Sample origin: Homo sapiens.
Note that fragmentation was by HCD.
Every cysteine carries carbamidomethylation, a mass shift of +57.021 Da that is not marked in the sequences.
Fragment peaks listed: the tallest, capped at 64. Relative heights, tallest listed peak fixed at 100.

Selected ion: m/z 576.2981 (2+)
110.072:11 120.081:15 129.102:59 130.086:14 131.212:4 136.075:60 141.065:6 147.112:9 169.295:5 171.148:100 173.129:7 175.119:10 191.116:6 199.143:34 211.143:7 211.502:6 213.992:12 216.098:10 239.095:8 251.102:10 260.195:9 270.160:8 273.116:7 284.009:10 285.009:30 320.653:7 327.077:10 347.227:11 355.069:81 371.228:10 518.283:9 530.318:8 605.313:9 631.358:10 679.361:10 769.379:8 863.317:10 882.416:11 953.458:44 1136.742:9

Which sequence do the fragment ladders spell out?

From precursor m/z 576.2981 and charge 2+, the neutral mass comes to 1150.582 Da.

y ions, from the C-terminus, starting at water plus a proton (19.018):
y1 147.112: +128.094 = K
y2 260.195: +113.083 = L/I
y3 347.227: +87.032 = S
y5 605.313: +258.086 = possibly E + E
y7 882.416: +277.103 = a gap that fits N + Y (order open)
y8 953.458: +71.042 = A
MH+ minus the last y ion: 198.13 = possibly V + V

Together the steps give [198.13 Da]A[277.103 Da][258.086 Da]SLK, with each open stretch written as its mass. Each L may be isoleucine.

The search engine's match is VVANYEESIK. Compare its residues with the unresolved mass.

The gap of 198.13 is VV, calculated 198.137.
The gap of 277.103 is NY, calculated 277.106.
The gap of 258.086 is EE, calculated 258.085.
The peptide's calculated mass is 1150.587 Da.

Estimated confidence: 0.99
Assignments:
y_1-18: 129.102
y_1-17: 130.086
imm. Y: 136.075
y_1: 147.112
a_2: 171.148
b_2: 199.143
y_2: 260.195
y_3: 347.227
y_5: 605.313
y_7: 882.416
y_8: 953.458